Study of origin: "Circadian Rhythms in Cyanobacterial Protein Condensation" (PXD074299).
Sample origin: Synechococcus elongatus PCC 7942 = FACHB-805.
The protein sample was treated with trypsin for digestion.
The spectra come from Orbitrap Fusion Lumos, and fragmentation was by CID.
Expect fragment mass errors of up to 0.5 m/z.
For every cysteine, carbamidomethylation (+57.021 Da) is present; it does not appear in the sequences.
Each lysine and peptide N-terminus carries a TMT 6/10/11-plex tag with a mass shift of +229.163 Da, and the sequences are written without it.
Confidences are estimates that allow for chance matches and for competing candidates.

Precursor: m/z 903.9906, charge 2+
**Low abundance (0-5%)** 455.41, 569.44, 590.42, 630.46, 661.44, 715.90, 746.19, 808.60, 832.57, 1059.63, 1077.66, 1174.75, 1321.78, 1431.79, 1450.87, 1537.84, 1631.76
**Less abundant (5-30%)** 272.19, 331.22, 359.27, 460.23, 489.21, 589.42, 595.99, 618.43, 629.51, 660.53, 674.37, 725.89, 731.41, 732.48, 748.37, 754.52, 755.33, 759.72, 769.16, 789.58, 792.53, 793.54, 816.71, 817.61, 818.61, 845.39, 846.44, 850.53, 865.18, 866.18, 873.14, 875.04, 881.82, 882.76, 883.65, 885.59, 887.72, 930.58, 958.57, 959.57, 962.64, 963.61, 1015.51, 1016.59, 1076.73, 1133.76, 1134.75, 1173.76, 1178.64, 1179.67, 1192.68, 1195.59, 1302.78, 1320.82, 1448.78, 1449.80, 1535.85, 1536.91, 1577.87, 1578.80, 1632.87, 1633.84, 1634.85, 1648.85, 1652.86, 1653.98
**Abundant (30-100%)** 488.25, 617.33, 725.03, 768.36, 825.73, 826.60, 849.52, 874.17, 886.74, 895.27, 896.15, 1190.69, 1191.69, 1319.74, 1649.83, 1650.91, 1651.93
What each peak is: y2 +PR = 272.19, y3 +K = 629.51, y4 +Y = 792.53, y5 +G = 849.52, y6 +L = 962.64, y7 +N = 1076.73, y8 +G = 1133.76, y9 +G = 1190.69, y9++ = 595.99, y10 +E = 1319.74, y10++ = 660.53, y11 +E = 1448.78, y11++ = 725.03, b1 +E = 359.27, b2 +E = 488.25, b3 +E = 617.33, b4 +G = 674.37, b5 +G = 731.41, b6 +N = 845.39, b7 +L = 958.57, b8 +G = 1015.51, b9 +Y = 1178.64, b10 +K = 1535.85, b10++ = 768.36, b11 +P = 1632.87, y5-NH3 = 832.57, y7-NH3 = 1059.63, y9-NH3 = 1173.76, y10-NH3 = 1302.78, y11-NH3 = 1431.79, y11-H2O++ = 715.90, a1 = 331.22, a2 = 460.23, a3 = 589.42, prec-H2O++ = 895.27, b2 isotope = 489.21, b3 isotope = 618.43, y3 isotope = 630.46, b6 isotope = 846.44, y5 isotope = 850.53, b7 isotope = 959.57, y6 isotope = 963.61, b8 isotope = 1016.59, y7 isotope = 1077.66, y8 isotope = 1134.75, y9-NH3 isotope = 1174.75, b9 isotope = 1179.67, y9 isotope = 1191.69, y10 isotope = 1320.82, y11 isotope = 1449.80, b10 isotope = 1536.91, b11 isotope = 1633.84
Peptide candidates:
- EEEGGNLGYKPR [99%]
Elemental formula: C73[13C]8H129N19[15N]2O25 | Intensity explained: 53% | Residues the ladder does not order: none